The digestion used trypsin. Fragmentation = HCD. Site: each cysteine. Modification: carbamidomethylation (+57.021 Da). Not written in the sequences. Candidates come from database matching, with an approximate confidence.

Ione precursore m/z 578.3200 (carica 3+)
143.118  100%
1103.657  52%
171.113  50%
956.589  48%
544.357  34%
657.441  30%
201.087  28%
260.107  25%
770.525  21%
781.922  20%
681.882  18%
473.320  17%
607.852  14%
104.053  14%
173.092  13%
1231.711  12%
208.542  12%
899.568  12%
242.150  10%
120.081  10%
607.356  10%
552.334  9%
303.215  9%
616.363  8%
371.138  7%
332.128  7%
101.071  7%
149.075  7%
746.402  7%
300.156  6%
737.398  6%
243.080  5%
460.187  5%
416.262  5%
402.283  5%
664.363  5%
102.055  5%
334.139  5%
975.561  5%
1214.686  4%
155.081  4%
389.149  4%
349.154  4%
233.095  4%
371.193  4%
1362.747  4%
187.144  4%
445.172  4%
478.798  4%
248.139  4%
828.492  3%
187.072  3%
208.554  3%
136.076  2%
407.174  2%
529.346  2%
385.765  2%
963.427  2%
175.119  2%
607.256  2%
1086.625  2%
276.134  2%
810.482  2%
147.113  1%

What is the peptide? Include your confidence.
AVAEMQFGELLAAVRK
ID confidence: 99%
Runners-up: -

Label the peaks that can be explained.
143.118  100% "a2"
1103.657  52% "y10"
171.113  50% "b2"
956.589  48% "y9"
544.357  34% "y5"
657.441  30% "y6"
201.087  28% "AE internal"
260.107  25% "MQ internal"
770.525  21% "y7"
781.922  20% "y14²⁺"
681.882  18% "y12²⁺"
473.320  17% "y4"
607.852  14% "y11-NH3²⁺"
104.053  14% "Imm-M"
173.092  13% "AE-CO internal"
1231.711  12% "y11"
208.542  12% "unknown"
899.568  12% "y8"
242.150  10% "b3"
120.081  10% "Imm-F"
607.356  10% "y11-H2O²⁺"
552.334  9% "y10²⁺"
303.215  9% "y2"
616.363  8% "y11²⁺"
371.138  7% "EMQ-H2O internal"
332.128  7% "AEM internal"
101.071  7% "Imm-Q"
149.075  7% "unknown"
746.402  7% "y13²⁺"
300.156  6% "VAE internal"
737.398  6% "y13-H2O²⁺"
243.080  5% "unknown"
460.187  5% "AEMQ internal"
416.262  5% "unknown"
402.283  5% "y3"
664.363  5% "unknown"
102.055  5% "Imm-E"
334.139  5% "FGE internal"
975.561  5% "unknown"
1214.686  4% "y11-NH3"
155.081  4% "unknown"
389.149  4% "EMQ internal"
349.154  4% "unknown"
233.095  4% "unknown"
371.193  4% "b4"
1362.747  4% "y12"
187.144  4% "unknown"
445.172  4% "unknown"
478.798  4% "y9²⁺"
248.139  4% "QF-CO internal"
828.492  3% "unknown"
187.072  3% "GE internal"
208.554  3% "unknown"
136.076  2% "unknown"
407.174  2% "MQF internal"
529.346  2% "unknown"
385.765  2% "y7²⁺"
963.427  2% "b9"
175.119  2% "unknown"
607.256  2% "unknown"
1086.625  2% "y10-NH3"
276.134  2% "QF internal"
810.482  2% "unknown"
147.113  1% "y1"